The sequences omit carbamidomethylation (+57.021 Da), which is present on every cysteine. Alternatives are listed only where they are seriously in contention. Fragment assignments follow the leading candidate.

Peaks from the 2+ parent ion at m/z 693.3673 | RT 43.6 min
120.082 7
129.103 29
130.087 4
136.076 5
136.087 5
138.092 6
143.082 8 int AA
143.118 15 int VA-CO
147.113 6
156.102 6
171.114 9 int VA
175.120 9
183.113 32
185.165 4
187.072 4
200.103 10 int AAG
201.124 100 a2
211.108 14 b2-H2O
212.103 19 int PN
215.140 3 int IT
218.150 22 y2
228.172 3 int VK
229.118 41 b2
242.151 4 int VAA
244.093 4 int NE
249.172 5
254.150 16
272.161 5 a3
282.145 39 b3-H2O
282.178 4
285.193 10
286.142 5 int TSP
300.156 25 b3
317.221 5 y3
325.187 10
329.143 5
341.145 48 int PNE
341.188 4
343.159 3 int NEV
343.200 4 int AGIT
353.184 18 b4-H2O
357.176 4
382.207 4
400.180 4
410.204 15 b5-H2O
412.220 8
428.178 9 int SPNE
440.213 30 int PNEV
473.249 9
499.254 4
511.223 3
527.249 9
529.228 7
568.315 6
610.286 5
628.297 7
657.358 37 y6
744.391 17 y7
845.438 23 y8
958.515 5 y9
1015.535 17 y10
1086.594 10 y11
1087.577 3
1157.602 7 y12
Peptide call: EVAAGITSPNEVKA
Probability: 99%
Mods: none
Molecular formula: C59H100N16O22
Calculated mass: 1384.7198 Da
Precursor mass error: +0.2 ppm
Intensity explained: 70%
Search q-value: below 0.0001
Organism: Proteus mirabilis
Residues whose order the peaks leave open: E1-V2, P9-E11, K13-A14

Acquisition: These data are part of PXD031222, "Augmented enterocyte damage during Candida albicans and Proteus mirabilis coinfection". Species in the dataset: Candida albicans and Proteus mirabilis HI4320. The sample: strain: HI4320; medium: KBM cell culture medium; treatment: none (unconditioned medium); time: 5 h. The proteins had been digested by trypsin. MS used: Q Exactive HF.